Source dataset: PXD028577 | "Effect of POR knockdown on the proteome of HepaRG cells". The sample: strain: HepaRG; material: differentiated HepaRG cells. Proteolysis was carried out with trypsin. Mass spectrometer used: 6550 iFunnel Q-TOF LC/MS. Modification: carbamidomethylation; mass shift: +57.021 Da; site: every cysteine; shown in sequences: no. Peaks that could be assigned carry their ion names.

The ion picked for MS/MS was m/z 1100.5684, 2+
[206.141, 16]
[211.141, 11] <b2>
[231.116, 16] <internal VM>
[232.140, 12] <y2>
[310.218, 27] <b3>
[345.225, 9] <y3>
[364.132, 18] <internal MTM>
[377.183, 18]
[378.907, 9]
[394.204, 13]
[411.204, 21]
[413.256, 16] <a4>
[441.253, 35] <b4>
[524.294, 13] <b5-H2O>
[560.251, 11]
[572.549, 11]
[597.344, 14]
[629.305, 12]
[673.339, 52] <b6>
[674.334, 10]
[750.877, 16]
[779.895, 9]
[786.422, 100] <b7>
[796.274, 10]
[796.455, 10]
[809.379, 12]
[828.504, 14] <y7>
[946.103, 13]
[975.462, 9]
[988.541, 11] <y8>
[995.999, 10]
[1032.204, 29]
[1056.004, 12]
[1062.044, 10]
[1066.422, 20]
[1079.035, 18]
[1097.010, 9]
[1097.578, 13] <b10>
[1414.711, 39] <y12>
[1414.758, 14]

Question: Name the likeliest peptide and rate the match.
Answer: LPVMTMIPDVDCLLWAIGR
Confidence in the match: high

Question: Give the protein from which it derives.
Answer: Glutathione reductase, mitochondrial (GSR, P00390), residues 317 to 335.

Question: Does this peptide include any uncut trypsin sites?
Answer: No missed cleavages.

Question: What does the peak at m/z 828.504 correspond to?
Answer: Identity of m/z 828.504: y7 - the last 7 residues (LLWAIGR), charge 1+.